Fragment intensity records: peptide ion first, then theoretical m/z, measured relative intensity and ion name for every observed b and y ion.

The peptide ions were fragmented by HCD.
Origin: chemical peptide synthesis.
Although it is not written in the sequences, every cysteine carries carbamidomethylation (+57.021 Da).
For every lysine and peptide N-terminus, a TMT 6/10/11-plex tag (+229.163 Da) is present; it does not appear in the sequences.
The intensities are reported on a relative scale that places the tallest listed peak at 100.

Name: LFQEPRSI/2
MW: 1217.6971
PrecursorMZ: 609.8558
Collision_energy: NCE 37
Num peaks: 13
132.102 3 y1
219.134 7 y2
343.254 24 b1
375.235 1 y3
472.288 100 y4
490.323 18 b2
500.793 15 b6(2+)
544.309 3 b7(2+)
618.381 33 b3
729.389 5 y6
747.424 71 b4
844.477 2 b5
876.457 16 y7

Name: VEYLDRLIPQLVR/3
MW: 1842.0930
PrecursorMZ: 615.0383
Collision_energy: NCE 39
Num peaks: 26
175.119 100 y1
258.169 2 y4(2+)
274.187 4 y2
306.695 15 y5(2+)
329.239 16 b1
387.271 6 y3
458.281 28 b2
497.830 69 y8(2+)
503.282 32 b6(2+)
515.330 5 y4
555.343 2 y9(2+)
559.824 13 b7(2+)
611.885 2 y10(2+)
612.383 92 y5
616.366 86 b8(2+)
621.345 26 b3
664.892 2 b9(2+)
693.417 10 y11(2+)
725.467 13 y6
728.922 35 b10(2+)
734.429 12 b4
757.938 6 y12(2+)
785.464 16 b11(2+)
834.998 10 b12(2+)
838.551 16 y7
849.456 19 b5

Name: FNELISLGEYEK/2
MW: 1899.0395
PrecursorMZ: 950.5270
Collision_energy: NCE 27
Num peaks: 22
376.276 68 y1
377.239 41 b1
491.282 17 b2
505.318 24 y2
620.324 55 b3
668.382 46 y3
733.408 73 b4
797.424 10 y4
846.492 100 b5
854.446 76 y5
933.524 40 b6
967.530 32 y6
1046.608 25 b7
1054.562 87 y7
1103.630 7 b8
1167.646 31 y8
1232.672 20 b9
1280.730 18 y9
1395.736 6 b10
1409.773 5 y10
1523.815 8 y11
1524.778 16 b11

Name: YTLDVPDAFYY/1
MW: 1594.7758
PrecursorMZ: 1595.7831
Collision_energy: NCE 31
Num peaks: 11
393.234 7 b1
494.281 9 b2
607.365 6 b3
722.392 100 b4
775.330 2 y6
821.461 33 b5
918.513 1 b6
1033.540 17 b7
1104.578 7 b8
1251.646 6 b9
1414.709 3 b10

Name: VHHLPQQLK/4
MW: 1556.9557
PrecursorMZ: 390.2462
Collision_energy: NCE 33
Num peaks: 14
271.836 5 b5(3+)
302.182 41 b3(2+)
314.522 7 b6(3+)
329.239 3 b1
358.724 61 b4(2+)
376.276 100 y1
407.250 8 b5(2+)
466.298 21 b2
471.280 20 b6(2+)
489.360 24 y2
535.309 3 b7(2+)
603.356 18 b3
617.418 2 y3
716.440 22 b4

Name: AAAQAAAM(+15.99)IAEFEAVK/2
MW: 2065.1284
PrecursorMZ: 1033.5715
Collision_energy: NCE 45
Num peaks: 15
301.207 81 b1
372.244 100 b2
376.276 79 y1
443.282 84 b3
475.344 26 y2
546.381 27 y3
571.340 98 b4
642.377 67 b5
675.424 9 y4
713.414 53 b6
784.451 38 b7
822.492 9 y5
931.487 3 b8
951.535 3 y6
1022.572 3 y7

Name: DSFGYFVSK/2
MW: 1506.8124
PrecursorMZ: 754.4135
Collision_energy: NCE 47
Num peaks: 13
345.197 100 b1
376.276 25 y1
432.229 58 b2
463.308 41 y2
562.376 13 y3
579.298 37 b3
636.319 89 b4
709.445 8 y4
799.382 39 b5
872.508 2 y5
929.529 3 y6
946.451 12 b6
1045.519 1 b7

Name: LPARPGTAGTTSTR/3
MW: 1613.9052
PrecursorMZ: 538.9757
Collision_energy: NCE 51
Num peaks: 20
175.119 58 y1
276.167 7 y2
334.226 4 b4(2+)
343.254 100 b1
363.199 8 y3
411.263 2 b6(2+)
440.307 9 b2
461.787 6 b7(2+)
464.246 6 y4
497.306 1 b8(2+)
511.344 15 b3
525.817 5 b9(2+)
565.294 3 y5
576.340 1 b10(2+)
622.315 13 y6
636.836 2 y13(2+)
693.353 13 y7
794.400 6 y8
851.422 11 y9
948.474 27 y10

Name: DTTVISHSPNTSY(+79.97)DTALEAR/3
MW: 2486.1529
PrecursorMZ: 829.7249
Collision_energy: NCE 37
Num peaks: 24
175.119 39 y1
246.156 64 y2
345.197 16 b1
375.199 13 y3
446.245 8 b2
488.283 9 y4
492.272 18 b7(2+)
535.788 45 b8(2+)
547.292 41 b3
559.320 17 y5
584.314 8 b9(2+)
641.335 11 b10(2+)
646.361 87 b4
660.367 46 y6
709.303 12 y12(2+)
759.445 73 b5
775.394 17 y7
846.477 100 b6
983.536 12 b7
1018.424 10 y8
1070.568 14 b8
1105.456 22 y9
1206.504 21 y10
1417.599 39 y12